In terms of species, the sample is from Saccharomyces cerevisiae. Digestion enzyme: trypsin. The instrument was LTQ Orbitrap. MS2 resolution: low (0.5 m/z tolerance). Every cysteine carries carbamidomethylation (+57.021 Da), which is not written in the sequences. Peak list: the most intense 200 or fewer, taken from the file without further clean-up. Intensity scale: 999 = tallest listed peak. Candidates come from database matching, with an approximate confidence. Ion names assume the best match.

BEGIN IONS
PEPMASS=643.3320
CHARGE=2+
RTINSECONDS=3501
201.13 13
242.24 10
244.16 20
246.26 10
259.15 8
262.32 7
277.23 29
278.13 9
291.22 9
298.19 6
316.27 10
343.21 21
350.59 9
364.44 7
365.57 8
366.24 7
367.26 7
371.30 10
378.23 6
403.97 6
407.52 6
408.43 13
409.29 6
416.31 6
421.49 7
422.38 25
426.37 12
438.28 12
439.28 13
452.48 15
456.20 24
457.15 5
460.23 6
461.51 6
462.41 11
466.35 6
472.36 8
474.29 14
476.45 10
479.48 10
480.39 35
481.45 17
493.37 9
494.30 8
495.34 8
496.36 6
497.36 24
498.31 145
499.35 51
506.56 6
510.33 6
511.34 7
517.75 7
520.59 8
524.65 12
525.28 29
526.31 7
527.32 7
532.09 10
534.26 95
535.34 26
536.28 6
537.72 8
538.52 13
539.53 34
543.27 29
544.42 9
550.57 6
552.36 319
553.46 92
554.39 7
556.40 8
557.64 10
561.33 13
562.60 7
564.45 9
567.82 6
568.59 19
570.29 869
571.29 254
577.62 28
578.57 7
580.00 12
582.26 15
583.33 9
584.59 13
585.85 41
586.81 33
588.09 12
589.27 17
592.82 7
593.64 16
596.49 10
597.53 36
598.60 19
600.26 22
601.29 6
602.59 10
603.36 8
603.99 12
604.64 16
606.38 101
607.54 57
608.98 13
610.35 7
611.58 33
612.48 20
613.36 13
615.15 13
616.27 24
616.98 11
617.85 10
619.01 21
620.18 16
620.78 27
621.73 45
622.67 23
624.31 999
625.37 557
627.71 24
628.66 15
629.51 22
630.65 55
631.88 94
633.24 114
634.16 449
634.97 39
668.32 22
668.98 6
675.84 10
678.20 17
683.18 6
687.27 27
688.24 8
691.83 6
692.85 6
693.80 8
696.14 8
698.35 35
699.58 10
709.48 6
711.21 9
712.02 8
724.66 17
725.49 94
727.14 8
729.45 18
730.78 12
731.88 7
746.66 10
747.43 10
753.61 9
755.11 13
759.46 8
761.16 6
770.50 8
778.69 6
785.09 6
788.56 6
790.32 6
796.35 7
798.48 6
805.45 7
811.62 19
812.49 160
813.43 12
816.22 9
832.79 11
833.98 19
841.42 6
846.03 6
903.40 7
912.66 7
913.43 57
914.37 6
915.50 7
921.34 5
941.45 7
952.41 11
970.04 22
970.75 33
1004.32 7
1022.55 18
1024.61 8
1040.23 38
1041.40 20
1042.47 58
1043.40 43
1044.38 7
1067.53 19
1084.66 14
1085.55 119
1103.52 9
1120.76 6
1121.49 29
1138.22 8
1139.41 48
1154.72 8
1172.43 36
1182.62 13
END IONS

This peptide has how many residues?
Peptide length = 13 residues.

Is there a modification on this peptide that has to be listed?
Yes, the peptide is modified: a heavy SILAC label on K13.

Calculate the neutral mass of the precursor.
1284.649 Da [(m/z − 1.00728) × 2].

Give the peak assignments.
- 539.53: y5
- 668.32: y6 +E
- 725.49: y7 +G
- 812.49: y8 +S
- 913.43: y9 +T
- 1085.55: y11 +DG
- 534.26: y11-H2O 2+
- 456.20: b5-H2O
- 600.26: b7-H2O
- 634.16: p-H2O 2+
- 457.15: b5-H2O isotope
- 601.29: b7-H2O isotope
- 813.43: y8 isotope
- 914.37: y9 isotope

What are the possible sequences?
ISDGTSGESSLVK(+6)
Match probability: 99%
Lower-ranked matches: -

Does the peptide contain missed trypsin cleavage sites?
Count: 0.